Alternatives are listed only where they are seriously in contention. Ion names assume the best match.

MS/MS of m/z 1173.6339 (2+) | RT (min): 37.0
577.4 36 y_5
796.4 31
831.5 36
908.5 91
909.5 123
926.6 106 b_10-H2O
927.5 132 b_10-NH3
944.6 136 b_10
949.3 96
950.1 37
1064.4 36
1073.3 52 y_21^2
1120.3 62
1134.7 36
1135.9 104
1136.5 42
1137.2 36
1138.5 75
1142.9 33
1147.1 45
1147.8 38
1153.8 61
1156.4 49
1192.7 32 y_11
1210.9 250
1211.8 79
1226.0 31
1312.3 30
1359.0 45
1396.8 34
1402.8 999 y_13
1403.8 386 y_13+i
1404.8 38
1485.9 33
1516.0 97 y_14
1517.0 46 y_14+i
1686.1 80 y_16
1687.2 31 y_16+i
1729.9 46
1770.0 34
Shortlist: {"NSGLSTTGLIPLQTDTAVIFAAR": "90%"}
PTMs: none
Theoretical neutral mass: 2345.2591 Da
Precursor error: -2.5 ppm
Explained intensity: 56%
Backbone bonds with an ion: 6 of 22
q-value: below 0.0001
Measured neutral mass: 2345.253 Da

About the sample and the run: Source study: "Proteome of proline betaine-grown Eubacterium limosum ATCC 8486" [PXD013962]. The sample material stems from Eubacterium limosum. Sample details: strain: ATCC 8486; material: cells; medium: defined medium with 50 mM proline betaine; treatment: growth substrate proline betaine. Peptides were produced with trypsin as the protease. The mass spectrometer was Orbitrap Fusion. Fragment m/z values are accurate only to about 0.5.